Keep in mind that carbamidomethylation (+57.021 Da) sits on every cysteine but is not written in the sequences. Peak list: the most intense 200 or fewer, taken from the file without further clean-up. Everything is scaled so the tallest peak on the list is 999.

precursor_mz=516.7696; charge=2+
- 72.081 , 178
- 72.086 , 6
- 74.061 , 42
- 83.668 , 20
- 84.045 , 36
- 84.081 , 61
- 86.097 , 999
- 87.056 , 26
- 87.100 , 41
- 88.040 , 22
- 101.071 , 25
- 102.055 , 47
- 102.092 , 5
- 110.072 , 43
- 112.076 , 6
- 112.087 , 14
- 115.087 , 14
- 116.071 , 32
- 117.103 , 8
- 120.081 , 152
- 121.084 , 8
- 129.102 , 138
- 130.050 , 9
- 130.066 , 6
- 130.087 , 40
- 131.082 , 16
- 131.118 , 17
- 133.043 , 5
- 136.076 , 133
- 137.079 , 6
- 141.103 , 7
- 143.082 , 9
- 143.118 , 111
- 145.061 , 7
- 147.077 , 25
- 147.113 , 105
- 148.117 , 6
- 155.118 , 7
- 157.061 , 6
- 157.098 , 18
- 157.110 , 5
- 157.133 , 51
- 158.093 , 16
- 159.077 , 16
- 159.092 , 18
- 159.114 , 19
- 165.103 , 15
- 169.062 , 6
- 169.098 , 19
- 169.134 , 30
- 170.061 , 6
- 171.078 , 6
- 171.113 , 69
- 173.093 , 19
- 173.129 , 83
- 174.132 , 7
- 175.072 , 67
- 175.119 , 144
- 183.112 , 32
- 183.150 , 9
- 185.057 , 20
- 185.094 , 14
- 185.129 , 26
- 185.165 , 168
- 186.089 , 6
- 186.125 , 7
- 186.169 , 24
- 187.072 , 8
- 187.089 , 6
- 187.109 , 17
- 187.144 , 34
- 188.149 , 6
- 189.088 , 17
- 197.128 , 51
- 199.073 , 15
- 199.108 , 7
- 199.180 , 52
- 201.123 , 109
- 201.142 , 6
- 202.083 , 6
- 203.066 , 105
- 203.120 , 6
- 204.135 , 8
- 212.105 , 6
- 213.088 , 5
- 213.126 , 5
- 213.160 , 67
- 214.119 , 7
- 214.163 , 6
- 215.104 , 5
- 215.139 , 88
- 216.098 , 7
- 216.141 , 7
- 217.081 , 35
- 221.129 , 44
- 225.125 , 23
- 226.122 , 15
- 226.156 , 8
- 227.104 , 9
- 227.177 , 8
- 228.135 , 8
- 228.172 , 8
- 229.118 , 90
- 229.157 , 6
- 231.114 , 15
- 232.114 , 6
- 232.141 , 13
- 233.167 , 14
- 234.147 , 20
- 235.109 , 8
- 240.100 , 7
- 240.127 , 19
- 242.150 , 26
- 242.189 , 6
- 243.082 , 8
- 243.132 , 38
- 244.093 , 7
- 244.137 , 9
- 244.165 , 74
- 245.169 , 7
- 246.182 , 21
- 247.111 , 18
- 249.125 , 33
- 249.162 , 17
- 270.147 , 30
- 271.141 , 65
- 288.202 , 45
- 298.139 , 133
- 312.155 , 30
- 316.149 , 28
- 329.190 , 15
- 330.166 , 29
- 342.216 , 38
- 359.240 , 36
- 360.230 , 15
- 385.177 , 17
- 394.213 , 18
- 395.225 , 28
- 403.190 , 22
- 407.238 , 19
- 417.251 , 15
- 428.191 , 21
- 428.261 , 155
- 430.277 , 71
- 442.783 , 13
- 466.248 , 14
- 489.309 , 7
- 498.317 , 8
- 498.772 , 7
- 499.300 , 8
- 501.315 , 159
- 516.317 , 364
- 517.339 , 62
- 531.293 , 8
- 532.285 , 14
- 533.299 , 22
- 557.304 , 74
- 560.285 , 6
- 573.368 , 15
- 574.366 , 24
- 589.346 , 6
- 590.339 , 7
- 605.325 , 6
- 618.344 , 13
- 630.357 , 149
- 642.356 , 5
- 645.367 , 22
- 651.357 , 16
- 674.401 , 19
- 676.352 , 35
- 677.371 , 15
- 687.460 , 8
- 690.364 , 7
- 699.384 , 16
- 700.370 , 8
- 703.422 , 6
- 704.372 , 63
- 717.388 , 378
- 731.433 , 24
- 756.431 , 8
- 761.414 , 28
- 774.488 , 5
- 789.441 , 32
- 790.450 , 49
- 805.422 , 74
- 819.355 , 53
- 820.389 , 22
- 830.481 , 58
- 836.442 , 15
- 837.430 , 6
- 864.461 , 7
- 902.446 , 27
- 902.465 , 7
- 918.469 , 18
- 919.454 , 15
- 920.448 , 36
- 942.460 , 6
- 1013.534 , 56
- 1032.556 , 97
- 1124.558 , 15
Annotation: imm E-H2O at 84.05, imm L/I at 86.10, imm L/I isotope at 87.10, a_1 at 88.04, imm E at 102.06, imm R-NH3 at 112.09, y_1-H2O at 157.11, y_1-NH3 at 158.09, a_2 at 175.07, y_1 at 175.12, b_2-H2O at 185.06, b_2 at 203.07, internal AAA at 214.12, y_2 at 288.20, b_3-H2O at 298.14, internal LSE-H2O at 312.16, b_3 at 316.15, internal LSE at 330.17, y_3-NH3 at 342.22, y_3 at 359.24, y_4 at 430.28, y_5 at 501.32, y_6 at 630.36, y_7-H2O at 699.38, y_7 at 717.39
Best candidate: DSLSEAAALR
Match probability: 99%
Chemical formula: C42H73N13O17 | Theoretical neutral mass: 1031.5247 Da | Bonds covered: 8 of 9 | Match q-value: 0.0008

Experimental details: Sample source (organism): Arabidopsis thaliana. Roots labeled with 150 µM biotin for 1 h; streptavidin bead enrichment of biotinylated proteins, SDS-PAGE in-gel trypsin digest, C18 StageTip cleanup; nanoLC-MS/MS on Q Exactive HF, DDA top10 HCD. Sample conditions: strain: Col-0; material: root; treatment: biotin 150 µM, 1 h; extract: streptavidin pull-down of biotinylated proteins. Cleavage enzyme: trypsin. The instrument in this experiment was Q Exactive HF. Peaks come from MaxQuant's processed lists, in which most multiply charged fragments are given as 1+.